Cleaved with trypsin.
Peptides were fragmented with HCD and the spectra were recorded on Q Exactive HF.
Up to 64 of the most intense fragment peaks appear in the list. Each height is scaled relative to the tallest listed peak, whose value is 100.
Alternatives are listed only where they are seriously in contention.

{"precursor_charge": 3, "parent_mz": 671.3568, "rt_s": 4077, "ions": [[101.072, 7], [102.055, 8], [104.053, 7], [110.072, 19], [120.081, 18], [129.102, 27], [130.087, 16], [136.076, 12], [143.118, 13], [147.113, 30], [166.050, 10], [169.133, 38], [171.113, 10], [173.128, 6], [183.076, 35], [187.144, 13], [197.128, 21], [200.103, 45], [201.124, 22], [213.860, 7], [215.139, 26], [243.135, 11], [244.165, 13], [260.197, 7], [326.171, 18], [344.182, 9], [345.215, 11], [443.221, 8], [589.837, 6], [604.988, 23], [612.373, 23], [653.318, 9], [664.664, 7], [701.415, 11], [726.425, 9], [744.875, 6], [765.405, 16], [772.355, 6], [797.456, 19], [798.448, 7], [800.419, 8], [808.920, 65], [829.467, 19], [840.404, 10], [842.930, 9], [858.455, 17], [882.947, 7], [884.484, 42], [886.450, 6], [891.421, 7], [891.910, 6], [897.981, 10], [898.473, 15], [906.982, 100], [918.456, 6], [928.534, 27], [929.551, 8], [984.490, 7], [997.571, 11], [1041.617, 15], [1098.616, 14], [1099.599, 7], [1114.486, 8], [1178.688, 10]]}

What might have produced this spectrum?
AQPVSCFTHLVQANVRNK
Est. probability: 0.99

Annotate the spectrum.
y_1 (147.113); y_7 (829.467); y_8 (928.534); y_9 (1041.617); y_10^2 (589.837); y_13^2 (765.405); y_14^2 (808.920); y_15^2 (858.455); y_16^2 (906.982); y_16^3 (604.988); b_2 (200.103); y_1-H2O (129.102); y_1-NH3 (130.087); y_16-H2O^2 (897.981); y_16-NH3^2 (898.473); b_2-NH3 (183.076); int. PV-CO (169.133); int. PV (197.128); imm(Q) (101.072); imm(H) (110.072); imm(F) (120.081)